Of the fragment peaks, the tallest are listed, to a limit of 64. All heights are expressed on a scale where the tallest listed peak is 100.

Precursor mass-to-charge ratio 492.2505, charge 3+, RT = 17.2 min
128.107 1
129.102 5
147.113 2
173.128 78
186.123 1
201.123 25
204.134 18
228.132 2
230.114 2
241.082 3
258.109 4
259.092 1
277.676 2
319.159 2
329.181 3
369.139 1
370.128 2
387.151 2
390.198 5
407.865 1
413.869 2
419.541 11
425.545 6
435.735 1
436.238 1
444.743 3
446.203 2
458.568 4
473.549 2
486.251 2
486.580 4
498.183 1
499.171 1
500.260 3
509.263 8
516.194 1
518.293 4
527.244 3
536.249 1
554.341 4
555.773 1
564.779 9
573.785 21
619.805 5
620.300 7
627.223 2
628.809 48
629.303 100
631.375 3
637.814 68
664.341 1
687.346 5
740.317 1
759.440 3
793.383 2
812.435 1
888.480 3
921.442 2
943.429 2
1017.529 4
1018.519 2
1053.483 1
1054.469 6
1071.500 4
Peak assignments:
  147.11 y1
  204.13 y2
  319.16 y3
  390.20 y4
  518.29 y5
  631.38 y6
  759.44 y7
  888.48 y8
  444.74 y8²⁺
  1017.53 y9
  509.26 y9²⁺
  573.79 y10²⁺
  637.81 y11²⁺
  425.55 y11³⁺
  687.35 y12²⁺
  458.57 y12³⁺
  201.12 b2
  329.18 b3
  129.10 y1-H2O
  186.12 y2-H2O
  435.74 y8-H2O²⁺
  500.26 y9-H2O²⁺
  564.78 y10-H2O²⁺
  628.81 y11-H2O²⁺
  629.30 y11-NH3²⁺
  173.13 a2
  486.25 prec-H2O³⁺
  486.58 prec-NH3³⁺
  228.13 int(VQ)
  230.11 int(QE-CO)
  241.08 int(EE-H2O)
  258.11 int(QE)
  259.09 int(EE)
  369.14 int(QEE-H2O)
  387.15 int(QEE)
  516.19 int(QEEE)
  436.24 y8-H2O²⁺+i
Top hit: TVQEEEQLKADGK
Certainty: 99%
Theoretical neutral mass: 1473.7311 Da; Precursor mass error: -1.0 ppm

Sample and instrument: Recorded for this sample: run type: standard. The fragments were produced by HCD. Origin: chemical peptide synthesis.